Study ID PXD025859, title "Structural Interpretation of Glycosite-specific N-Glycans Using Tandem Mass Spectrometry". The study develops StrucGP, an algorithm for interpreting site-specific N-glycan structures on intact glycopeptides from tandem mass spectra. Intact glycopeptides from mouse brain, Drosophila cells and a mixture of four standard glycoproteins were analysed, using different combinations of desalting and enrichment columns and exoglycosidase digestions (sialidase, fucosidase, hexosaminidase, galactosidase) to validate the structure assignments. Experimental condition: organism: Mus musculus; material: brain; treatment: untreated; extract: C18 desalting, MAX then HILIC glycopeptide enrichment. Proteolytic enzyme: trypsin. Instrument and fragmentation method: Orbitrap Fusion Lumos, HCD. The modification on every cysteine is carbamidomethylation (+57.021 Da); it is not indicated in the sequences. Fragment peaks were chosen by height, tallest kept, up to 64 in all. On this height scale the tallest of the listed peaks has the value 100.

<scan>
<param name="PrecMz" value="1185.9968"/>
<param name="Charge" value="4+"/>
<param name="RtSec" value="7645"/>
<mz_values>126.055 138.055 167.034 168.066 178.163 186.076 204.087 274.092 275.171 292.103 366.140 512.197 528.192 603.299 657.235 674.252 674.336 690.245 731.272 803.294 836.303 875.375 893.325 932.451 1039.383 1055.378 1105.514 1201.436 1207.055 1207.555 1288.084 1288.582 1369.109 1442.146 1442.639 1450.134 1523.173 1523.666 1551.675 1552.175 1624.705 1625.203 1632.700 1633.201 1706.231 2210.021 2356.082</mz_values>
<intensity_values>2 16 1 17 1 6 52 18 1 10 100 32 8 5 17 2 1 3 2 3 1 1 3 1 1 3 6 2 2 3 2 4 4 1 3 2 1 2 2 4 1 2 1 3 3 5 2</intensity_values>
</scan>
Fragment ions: -
Best hit: none found
Observed mass: 4739.958 Da